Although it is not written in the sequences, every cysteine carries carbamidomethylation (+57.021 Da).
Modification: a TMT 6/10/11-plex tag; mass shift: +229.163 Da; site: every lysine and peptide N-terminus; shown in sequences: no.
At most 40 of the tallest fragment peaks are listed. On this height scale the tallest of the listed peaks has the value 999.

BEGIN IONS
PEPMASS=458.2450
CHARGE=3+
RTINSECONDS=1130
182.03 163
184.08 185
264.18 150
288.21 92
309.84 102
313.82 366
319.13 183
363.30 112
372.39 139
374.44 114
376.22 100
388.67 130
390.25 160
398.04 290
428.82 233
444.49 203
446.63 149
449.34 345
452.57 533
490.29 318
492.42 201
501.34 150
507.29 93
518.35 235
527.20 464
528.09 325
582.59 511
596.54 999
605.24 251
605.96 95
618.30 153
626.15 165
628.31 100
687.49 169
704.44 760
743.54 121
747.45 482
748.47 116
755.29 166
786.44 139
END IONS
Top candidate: FIQEVHAHY, probability 0.99
Modifications: only the fixed ones
Monoisotopic mass: 1371.7138 Da
Mass error: -0.5 ppm
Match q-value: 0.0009
Taxon: Homo sapiens
Precursor neutral mass: 1371.713 Da
Cleavage: one end was not made by the enzyme
Residues whose order the peaks leave open: F1-I2
Ion assignments:
182.03,y_1
264.18,y_4++
313.82,y_5++
319.13,y_2
374.44,b_4++
390.25,y_3
452.57,precursor-H2O+++
490.29,b_2
492.42,b_6++
527.20,y_4
596.54,b_8++
618.30,b_3
626.15,y_5
747.45,b_4
748.47,b_4 M+1
755.29,y_6

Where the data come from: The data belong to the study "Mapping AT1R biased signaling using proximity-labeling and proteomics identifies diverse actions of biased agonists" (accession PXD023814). organism=Homo sapiens. Recorded for this sample: material: cells (streptavidin-enriched proximity-labeled proteins); genotype: doxycycline-inducible AT1R-APEX overexpression; extract: biotin-streptavidin enrichment; method: TMT multiplexed labeling, Orbitrap. Protease used: trypsin. Acquired with CID fragmentation. Fragment m/z values are accurate only to about 0.5.